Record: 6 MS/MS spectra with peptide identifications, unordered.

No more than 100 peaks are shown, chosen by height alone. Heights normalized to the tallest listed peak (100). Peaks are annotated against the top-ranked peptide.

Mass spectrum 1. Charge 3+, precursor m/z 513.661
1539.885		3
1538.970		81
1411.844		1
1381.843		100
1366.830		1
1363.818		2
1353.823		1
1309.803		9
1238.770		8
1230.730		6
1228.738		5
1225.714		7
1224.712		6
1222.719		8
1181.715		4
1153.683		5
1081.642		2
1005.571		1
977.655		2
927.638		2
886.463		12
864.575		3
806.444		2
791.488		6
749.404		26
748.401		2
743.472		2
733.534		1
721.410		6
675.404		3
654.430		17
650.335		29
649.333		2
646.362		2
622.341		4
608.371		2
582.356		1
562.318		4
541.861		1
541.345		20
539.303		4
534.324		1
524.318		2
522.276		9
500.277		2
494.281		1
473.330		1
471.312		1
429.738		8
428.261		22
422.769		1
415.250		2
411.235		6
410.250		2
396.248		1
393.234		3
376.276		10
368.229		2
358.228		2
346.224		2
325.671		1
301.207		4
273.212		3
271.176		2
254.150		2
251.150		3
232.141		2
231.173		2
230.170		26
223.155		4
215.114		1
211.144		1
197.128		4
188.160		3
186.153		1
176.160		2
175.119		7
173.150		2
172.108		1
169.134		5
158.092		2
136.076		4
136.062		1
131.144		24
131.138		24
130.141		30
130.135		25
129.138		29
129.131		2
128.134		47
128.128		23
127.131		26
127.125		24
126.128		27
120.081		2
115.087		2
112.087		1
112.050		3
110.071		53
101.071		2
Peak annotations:
* 376.276 = y(1)
* 733.534 = y(2)
* 864.575 = y(3)
* 977.655 = y(4)
* 1238.770 = y(7)
* 301.207 = b(1)
* 358.228 = b(2)
* 415.250 = b(3)
* 562.318 = b(4)
* 675.404 = b(5)
* 806.444 = b(6)
* 582.356 = b(7) 2+
* 273.212 = a(1)
* 534.324 = a(4)
* 1538.970 = precursor
* 120.081 = immonium F
* 230.170 = whole tag
* 126.128 = tag reporter
* 127.125 = tag reporter
* 127.131 = tag reporter
* 128.128 = tag reporter
* 128.134 = tag reporter
* 129.131 = tag reporter
* 129.138 = tag reporter
* 130.135 = tag reporter
* 130.141 = tag reporter
* 131.138 = tag reporter
* 131.144 = tag reporter
* 231.173 = whole tag isotope
Peptide call: (tmt)-AGGFLMK(tmt)K(tmt)
P(correct): 90%
Modified residues: a TMT 6/10/11-plex tag on the N-terminus, a TMT 6/10/11-plex tag on K7 and a TMT 6/10/11-plex tag on K8
Formula: C63[13C]12H126N13[15N]3O15S
Calculated monoisotopic mass: 1537.9623 Da
Neutral mass: 1537.961 Da

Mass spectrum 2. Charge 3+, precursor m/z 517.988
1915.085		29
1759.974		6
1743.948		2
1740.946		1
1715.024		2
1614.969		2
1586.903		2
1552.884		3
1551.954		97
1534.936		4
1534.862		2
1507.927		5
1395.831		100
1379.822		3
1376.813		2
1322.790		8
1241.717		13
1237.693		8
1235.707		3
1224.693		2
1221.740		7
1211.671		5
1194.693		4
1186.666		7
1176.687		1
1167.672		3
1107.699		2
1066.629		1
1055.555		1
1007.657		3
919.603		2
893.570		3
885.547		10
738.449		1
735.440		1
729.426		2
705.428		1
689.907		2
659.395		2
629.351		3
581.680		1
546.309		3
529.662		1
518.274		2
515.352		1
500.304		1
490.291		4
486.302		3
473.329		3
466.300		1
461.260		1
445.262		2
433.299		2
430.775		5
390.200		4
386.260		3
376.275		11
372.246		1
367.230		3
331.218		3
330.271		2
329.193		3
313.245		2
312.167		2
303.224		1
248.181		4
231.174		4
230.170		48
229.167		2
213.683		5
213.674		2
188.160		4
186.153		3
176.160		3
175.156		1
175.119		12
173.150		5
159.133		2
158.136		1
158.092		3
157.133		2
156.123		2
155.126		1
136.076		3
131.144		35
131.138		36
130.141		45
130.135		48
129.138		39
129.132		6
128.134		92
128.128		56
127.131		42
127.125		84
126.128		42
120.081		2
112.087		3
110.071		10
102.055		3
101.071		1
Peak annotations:
* 376.275 = y(1)
* 893.570 = y(3)
* 1107.699 = y(5)
* 1221.740 = y(6)
* 331.218 = b(1)
* 445.262 = b(2)
* 546.309 = b(3)
* 659.395 = b(4)
* 1176.687 = b(6)
* 303.224 = a(1)
* 1551.954 = precursor
* 230.170 = whole tag
* 126.128 = tag reporter
* 127.125 = tag reporter
* 127.131 = tag reporter
* 128.128 = tag reporter
* 128.134 = tag reporter
* 129.132 = tag reporter
* 129.138 = tag reporter
* 130.135 = tag reporter
* 130.141 = tag reporter
* 131.138 = tag reporter
* 131.144 = tag reporter
* 231.174 = whole tag isotope
Peptide call: (tmt)-TNTIC(cam)K(tmt)K(tmt)
P(correct): 90%
Modified residues: a TMT 6/10/11-plex tag on the N-terminus, carbamidomethylation on C5, a TMT 6/10/11-plex tag on K6 and a TMT 6/10/11-plex tag on K7
Formula: C59[13C]12H125N14[15N]3O18S
Calculated monoisotopic mass: 1550.9423 Da
Neutral mass: 1550.942 Da

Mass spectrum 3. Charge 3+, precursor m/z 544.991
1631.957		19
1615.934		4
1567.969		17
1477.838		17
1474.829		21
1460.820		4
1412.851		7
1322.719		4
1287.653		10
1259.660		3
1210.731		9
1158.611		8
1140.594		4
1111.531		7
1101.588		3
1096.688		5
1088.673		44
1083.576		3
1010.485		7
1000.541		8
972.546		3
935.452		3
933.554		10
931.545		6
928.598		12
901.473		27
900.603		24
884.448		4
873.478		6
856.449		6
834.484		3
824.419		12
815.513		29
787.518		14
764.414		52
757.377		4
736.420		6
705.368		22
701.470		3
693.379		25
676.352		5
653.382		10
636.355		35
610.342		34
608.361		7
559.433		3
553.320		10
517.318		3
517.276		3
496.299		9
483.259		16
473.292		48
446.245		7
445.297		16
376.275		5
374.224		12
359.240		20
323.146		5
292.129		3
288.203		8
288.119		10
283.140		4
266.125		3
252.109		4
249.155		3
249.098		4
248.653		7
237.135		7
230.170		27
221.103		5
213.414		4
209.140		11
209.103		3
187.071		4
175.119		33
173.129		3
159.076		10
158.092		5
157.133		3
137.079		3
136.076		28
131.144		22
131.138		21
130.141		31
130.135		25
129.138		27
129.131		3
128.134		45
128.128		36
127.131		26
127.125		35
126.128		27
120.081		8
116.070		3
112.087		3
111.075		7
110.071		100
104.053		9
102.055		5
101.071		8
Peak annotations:
* 175.119 = y(1)
* 705.368 = y(6)
* 701.470 = b(2)
* 815.513 = b(3)
* 928.598 = b(4)
* 1096.688 = b(6)
* 1210.731 = b(7)
* 158.092 = y(1)-NH3
* 559.433 = a(1)
* 787.518 = a(3)
* 900.603 = a(4)
* 112.087 = immonium R-NH3
* 120.081 = immonium F
* 230.170 = whole tag
* 126.128 = tag reporter
* 127.125 = tag reporter
* 127.131 = tag reporter
* 128.128 = tag reporter
* 128.134 = tag reporter
* 129.131 = tag reporter
* 129.138 = tag reporter
* 130.135 = tag reporter
* 130.141 = tag reporter
* 131.138 = tag reporter
* 131.144 = tag reporter
Peptide call: (tmt)-K(tmt)NNIPANFTR
P(correct): 90%
Modified residues: a TMT 6/10/11-plex tag on the N-terminus and a TMT 6/10/11-plex tag on K1
Formula: C67[13C]8H123N19[15N]2O19
Calculated monoisotopic mass: 1631.9513 Da
Neutral mass: 1631.951 Da

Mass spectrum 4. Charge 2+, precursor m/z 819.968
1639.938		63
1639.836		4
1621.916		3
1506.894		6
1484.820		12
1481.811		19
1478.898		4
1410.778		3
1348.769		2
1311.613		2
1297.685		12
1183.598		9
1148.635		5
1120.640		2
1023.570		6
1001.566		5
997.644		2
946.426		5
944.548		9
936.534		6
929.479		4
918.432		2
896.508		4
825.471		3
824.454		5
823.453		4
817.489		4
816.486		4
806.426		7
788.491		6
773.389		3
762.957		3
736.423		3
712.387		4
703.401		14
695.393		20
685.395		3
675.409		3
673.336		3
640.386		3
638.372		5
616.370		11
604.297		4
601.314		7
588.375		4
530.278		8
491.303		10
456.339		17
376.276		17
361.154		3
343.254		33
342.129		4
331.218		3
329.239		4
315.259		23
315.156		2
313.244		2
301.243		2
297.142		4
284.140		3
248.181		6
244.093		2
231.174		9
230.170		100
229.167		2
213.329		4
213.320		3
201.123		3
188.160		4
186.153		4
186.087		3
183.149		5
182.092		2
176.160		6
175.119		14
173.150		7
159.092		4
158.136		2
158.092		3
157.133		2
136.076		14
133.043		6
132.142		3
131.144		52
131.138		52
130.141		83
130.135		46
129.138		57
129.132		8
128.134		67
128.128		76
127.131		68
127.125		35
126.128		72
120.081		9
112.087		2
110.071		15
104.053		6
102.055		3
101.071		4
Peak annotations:
* 491.303 = y(2)
* 638.372 = y(3)
* 695.393 = y(4)
* 823.453 = y(5)
* 936.534 = y(6)
* 1023.570 = y(7)
* 1183.598 = y(8)
* 343.254 = b(1)
* 456.339 = b(2)
* 616.370 = b(3)
* 703.401 = b(4)
* 816.486 = b(5)
* 944.548 = b(6)
* 1001.566 = b(7)
* 1148.635 = b(8)
* 806.426 = y(5)-NH3
* 685.395 = b(4)-H2O
* 315.259 = a(1)
* 588.375 = a(3)
* 675.409 = a(4)
* 788.491 = a(5)
* 1120.640 = a(8)
* 361.154 = LC(cam)S internal
* 101.071 = immonium Q
* 120.081 = immonium F
* 133.043 = immonium C(cam)
* 230.170 = whole tag
* 126.128 = tag reporter
* 127.125 = tag reporter
* 127.131 = tag reporter
* 128.128 = tag reporter
* 128.134 = tag reporter
* 129.132 = tag reporter
* 129.138 = tag reporter
* 130.135 = tag reporter
* 130.141 = tag reporter
* 131.138 = tag reporter
* 131.144 = tag reporter
* 132.142 = tag reporter isotope
* 231.174 = whole tag isotope
* 817.489 = b(5) isotope
Peptide call: (tmt)-ILC(cam)SIQGFK(tmt)D
P(correct): 99%
Modified residues: a TMT 6/10/11-plex tag on the N-terminus, carbamidomethylation on C3 and a TMT 6/10/11-plex tag on K9
Formula: C68[13C]8H125N15[15N]2O20S
Calculated monoisotopic mass: 1637.9217 Da
Neutral mass: 1637.921 Da

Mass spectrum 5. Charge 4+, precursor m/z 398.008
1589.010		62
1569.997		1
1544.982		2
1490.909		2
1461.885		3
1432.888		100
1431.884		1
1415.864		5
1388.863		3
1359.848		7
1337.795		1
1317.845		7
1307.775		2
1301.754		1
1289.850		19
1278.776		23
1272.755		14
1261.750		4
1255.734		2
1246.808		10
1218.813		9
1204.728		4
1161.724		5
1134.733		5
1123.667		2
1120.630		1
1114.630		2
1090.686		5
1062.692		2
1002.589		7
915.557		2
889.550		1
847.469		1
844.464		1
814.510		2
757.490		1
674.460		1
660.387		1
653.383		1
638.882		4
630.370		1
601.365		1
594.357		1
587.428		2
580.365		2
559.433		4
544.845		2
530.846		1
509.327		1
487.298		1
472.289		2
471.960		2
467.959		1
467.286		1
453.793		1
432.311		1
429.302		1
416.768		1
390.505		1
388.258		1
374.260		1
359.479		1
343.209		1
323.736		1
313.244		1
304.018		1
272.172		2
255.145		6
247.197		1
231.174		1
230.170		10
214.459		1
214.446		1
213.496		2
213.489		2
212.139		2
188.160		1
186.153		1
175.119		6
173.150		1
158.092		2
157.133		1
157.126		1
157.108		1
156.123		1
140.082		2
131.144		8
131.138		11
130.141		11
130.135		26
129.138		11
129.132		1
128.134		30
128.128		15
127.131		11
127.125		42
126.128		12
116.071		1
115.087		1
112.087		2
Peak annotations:
* 175.119 = y(1)
* 272.172 = y(2)
* 343.209 = y(3)
* 757.490 = y(5)
* 814.510 = y(6)
* 915.557 = y(7)
* 1002.589 = y(8)
* 587.428 = b(1)
* 674.460 = b(2)
* 388.258 = b(3) 2+
* 416.768 = b(4) 2+
* 889.550 = b(5)
* 1246.808 = b(6)
* 1317.845 = b(7)
* 157.108 = y(1)-H2O
* 158.092 = y(1)-NH3
* 255.145 = y(2)-NH3
* 559.433 = a(1)
* 1218.813 = a(6)
* 1289.850 = a(7)
* 1589.010 = precursor
* 112.087 = immonium R-NH3
* 230.170 = whole tag
* 126.128 = tag reporter
* 127.125 = tag reporter
* 127.131 = tag reporter
* 128.128 = tag reporter
* 128.134 = tag reporter
* 129.132 = tag reporter
* 129.138 = tag reporter
* 130.135 = tag reporter
* 130.141 = tag reporter
* 131.138 = tag reporter
* 131.144 = tag reporter
* 231.174 = whole tag isotope
Peptide call: (tmt)-K(tmt)STGGK(tmt)APR
P(correct): 90%
Modified residues: a TMT 6/10/11-plex tag on the N-terminus, a TMT 6/10/11-plex tag on K1 and a TMT 6/10/11-plex tag on K6
Formula: C61[13C]12H128N17[15N]3O18
Calculated monoisotopic mass: 1588.0029 Da
Neutral mass: 1588.003 Da

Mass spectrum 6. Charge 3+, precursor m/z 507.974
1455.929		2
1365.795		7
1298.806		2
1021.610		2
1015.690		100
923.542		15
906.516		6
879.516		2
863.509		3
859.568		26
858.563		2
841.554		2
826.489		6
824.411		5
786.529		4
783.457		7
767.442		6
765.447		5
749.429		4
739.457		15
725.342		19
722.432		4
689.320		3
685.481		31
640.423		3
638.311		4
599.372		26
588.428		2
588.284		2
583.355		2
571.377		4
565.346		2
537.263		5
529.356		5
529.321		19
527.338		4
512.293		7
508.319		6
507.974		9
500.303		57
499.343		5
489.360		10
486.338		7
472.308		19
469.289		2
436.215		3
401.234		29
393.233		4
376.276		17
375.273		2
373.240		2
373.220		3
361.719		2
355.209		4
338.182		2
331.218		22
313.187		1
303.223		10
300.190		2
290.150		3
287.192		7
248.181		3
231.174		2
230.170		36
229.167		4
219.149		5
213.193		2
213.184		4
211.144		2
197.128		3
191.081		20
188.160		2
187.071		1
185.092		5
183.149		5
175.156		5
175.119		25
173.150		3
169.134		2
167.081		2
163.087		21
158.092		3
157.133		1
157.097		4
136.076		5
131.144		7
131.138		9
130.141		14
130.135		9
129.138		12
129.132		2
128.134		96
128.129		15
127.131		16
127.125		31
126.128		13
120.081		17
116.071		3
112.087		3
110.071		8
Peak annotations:
* 175.119 = y(1)
* 331.218 = y(2)
* 529.321 = y(4)
* 739.457 = y(6)
* 826.489 = y(7)
* 923.542 = y(8)
* 287.192 = b(1)
* 401.234 = b(2)
* 500.303 = b(3)
* 599.372 = b(4)
* 783.457 = b(6)
* 158.092 = y(1)-NH3
* 512.293 = y(4)-NH3
* 722.432 = y(6)-NH3
* 361.719 = y(6)-NH3 2+
* 906.516 = y(8)-NH3
* 765.447 = b(6)-H2O
* 373.240 = a(2)
* 472.308 = a(3)
* 571.377 = a(4)
* 507.974 = precursor 3+
* 313.187 = NVV internal
* 355.209 = PTR internal
* 565.346 = PLPTR internal
* 112.087 = immonium R-NH3
* 230.170 = whole tag
* 126.128 = tag reporter
* 127.125 = tag reporter
* 127.131 = tag reporter
* 128.129 = tag reporter
* 128.134 = tag reporter
* 129.132 = tag reporter
* 129.138 = tag reporter
* 130.135 = tag reporter
* 130.141 = tag reporter
* 131.138 = tag reporter
* 131.144 = tag reporter
* 231.174 = whole tag isotope
Peptide call: (tmt)-GNVVPSPLPTRR
P(correct): 99%
Modified residues: a TMT 6/10/11-plex tag on the N-terminus
Formula: C64[13C]4H117N20[15N]O18
Calculated monoisotopic mass: 1520.8990 Da
Neutral mass: 1520.900 Da

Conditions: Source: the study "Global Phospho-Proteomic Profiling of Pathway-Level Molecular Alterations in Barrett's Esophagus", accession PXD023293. Sample origin: Homo sapiens. The protease here was trypsin. Note that the instrument was Q Exactive HF-X. The peak lists were processed by MaxQuant, which moves fragments of known charge to their 1+ m/z.